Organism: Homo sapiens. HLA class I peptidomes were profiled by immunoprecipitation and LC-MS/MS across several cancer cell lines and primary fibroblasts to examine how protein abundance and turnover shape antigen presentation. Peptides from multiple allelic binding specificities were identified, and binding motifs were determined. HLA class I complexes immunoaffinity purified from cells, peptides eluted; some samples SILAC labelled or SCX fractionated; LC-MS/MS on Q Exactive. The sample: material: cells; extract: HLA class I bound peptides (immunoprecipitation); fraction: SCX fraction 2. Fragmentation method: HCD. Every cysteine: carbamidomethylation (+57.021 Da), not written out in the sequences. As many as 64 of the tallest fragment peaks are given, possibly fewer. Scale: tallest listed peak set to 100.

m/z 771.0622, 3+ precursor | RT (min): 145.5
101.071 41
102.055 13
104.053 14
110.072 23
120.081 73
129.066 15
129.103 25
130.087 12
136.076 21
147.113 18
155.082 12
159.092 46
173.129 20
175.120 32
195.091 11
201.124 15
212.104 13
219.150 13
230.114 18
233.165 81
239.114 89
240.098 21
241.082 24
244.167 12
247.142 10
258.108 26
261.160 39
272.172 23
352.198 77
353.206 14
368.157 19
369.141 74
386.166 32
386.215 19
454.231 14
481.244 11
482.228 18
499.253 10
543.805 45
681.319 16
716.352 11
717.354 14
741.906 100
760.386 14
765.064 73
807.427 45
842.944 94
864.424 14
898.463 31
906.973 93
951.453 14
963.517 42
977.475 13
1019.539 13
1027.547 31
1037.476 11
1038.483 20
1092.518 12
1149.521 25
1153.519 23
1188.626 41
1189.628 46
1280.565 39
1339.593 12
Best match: QEQIQAMPLADSQAVREQLR [90%]
Modified residues: none; Chemical formula: C96H163N31O33S; Monoisotopic mass: 2310.1750 Da; Mass error: -4.4 ppm; Explained intensity: 48%; Species: Homo sapiens; Measured neutral mass: 2310.165 Da; Residues whose order the peaks leave open: Q1-E2, P8-D11, S12-L19
Marked peaks:
mz,ion
101.071,a1
102.055,imm. E
104.053,imm. M
175.120,y1
230.114,a2
240.098,b2-H2O
241.082,b2-NH3
258.108,b2
368.157,b3-H2O
369.141,b3-NH3
386.166,b3
481.244,b4-H2O
482.228,b4-NH3
499.253,b4
543.805,y9++
681.319,b6-NH3
741.906,y13++
765.064,precursor-H2O+++
807.427,y14++
842.944,y15++
898.463,y16-NH3++
906.973,y16++
963.517,y17++
1027.547,y18++